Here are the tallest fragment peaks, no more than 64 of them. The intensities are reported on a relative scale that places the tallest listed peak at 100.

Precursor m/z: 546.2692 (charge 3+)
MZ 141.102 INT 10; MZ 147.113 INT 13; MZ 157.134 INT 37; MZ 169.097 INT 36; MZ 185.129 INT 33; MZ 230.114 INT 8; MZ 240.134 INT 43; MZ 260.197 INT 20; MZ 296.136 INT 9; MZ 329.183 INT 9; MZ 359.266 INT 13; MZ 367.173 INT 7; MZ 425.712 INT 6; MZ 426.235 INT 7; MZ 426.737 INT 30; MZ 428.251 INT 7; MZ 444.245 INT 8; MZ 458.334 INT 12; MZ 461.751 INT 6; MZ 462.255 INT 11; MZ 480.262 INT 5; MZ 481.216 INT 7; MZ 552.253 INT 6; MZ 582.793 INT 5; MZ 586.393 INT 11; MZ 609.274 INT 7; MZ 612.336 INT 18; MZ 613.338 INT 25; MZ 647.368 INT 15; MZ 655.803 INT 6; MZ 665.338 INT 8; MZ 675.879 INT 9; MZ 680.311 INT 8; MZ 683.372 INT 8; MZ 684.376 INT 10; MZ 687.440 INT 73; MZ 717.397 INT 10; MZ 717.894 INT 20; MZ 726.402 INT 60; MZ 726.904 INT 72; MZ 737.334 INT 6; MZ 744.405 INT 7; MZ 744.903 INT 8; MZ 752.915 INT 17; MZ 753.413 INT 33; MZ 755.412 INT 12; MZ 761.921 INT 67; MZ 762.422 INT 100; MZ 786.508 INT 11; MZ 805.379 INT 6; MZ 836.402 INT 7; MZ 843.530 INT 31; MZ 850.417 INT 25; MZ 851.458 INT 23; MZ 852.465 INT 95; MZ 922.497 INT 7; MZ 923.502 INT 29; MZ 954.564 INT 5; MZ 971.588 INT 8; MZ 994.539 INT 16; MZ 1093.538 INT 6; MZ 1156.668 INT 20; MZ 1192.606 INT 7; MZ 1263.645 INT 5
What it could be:
* ALAAAGYDVEK[Carboxymethyl]NNSR 30%
* other 70%
Measured neutral mass: 1635.786 Da
What each peak is:
a2+ 157.134
b2+ 185.129
y6+ 805.379
y11++ 655.803

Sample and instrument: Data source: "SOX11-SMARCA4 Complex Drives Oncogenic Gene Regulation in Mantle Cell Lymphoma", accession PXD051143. The sample derives from Homo sapiens. Sample details: strain: JVM2; material: nuclear protein extract; genotype: BioID2 only (control); treatment: doxycycline 0.1 ug/mL and biotin 50 uM; time: 24 h; extract: streptavidin pull-down of biotinylated proteins. Enzyme: trypsin. Acquisition: HCD on Orbitrap Fusion Lumos.